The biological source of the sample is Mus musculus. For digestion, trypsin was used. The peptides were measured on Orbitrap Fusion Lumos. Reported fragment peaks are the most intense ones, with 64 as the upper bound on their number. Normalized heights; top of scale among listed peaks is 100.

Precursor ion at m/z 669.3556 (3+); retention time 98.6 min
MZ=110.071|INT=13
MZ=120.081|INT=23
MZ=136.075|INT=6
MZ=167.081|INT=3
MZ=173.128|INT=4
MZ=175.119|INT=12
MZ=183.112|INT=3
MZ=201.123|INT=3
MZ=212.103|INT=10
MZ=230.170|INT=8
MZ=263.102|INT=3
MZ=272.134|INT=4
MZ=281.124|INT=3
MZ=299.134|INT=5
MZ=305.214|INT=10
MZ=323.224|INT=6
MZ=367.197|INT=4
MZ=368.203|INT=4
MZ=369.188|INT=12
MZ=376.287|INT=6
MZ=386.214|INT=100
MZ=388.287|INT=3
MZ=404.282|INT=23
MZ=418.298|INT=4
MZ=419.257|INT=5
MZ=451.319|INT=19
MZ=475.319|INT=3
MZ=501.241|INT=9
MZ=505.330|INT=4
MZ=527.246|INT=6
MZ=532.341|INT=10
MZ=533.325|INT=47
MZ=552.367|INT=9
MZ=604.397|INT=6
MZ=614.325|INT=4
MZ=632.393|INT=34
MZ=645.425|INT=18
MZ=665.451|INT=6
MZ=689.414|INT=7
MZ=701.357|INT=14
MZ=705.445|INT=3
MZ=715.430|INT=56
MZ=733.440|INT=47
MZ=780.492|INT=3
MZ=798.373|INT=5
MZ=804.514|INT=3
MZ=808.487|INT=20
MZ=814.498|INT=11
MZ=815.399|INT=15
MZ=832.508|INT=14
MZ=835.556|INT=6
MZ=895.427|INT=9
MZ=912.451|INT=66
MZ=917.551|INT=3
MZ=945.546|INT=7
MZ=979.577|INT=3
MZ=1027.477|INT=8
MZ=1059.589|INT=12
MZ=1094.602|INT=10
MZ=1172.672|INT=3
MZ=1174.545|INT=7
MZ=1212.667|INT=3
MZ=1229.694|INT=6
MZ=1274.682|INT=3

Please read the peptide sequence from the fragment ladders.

In neutral form, the 3+ precursor at m/z 669.3556 has a mass of 2005.045 Da.

The y ions, taken from the C-terminus, build up from water plus a proton (19.018):
y1 175.119: +156.101 = R
y3 386.214: +211.095 = a mass that would fit N + P
y4 501.241: +115.027 = D
y5 614.325: +113.084 = L/I
y6 701.357: +87.032 = S
y7 815.399: +114.042 = N
y8 912.451: +97.052 = P
y9 1027.477: +115.026 = D
y10 1174.545: +147.068 = F
From the last y ion to the whole peptide (MH+): 831.51 = a stretch of undetermined residues

Start at 1.007 (a proton) and follow the b series from the N-terminus:
b1 404.282: +403.275 = V with the terminal +304.21
b2 533.325: +129.043 = E
b3 632.393: +99.068 = V
b4 733.440: +101.047 = T
b5 832.508: +99.068 = V
b6 979.577: +147.069 = F
b7 1094.602: +115.025 = D

Together the steps give [TMTpro]-VEVTVFDPNSLD[211.095 Da]R, with each open stretch written as its mass. Any L could be I.

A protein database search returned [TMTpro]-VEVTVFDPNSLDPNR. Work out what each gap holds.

211.095 Da is PN, whose residues add up to 211.096.
Peptide mass: 2005.044 Da (calculated).

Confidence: secure, 99%
Peak assignments:
175.119: y1
386.214: y3
501.241: y4
614.325: y5
701.357: y6
815.399: y7
912.451: y8
1027.477: y9
1174.545: y10
404.282: b1
533.325: b2
632.393: b3
733.440: b4
832.508: b5
979.577: b6
1094.602: b7
272.134: y2-NH3
368.203: y3-H2O
369.188: y3-NH3
798.373: y7-NH3
895.427: y8-NH3
715.430: b4-H2O
814.498: b5-H2O
376.287: a1
505.330: a2
604.397: a3
705.445: a4
804.514: a5
173.128: internal VT-CO
183.112: internal VT-H2O
201.123: internal VT
212.103: internal PN
263.102: internal FD
281.124: internal PNS-H2O
299.134: internal PNS
527.246: internal PNSLD
120.081: imm F
305.214: whole tag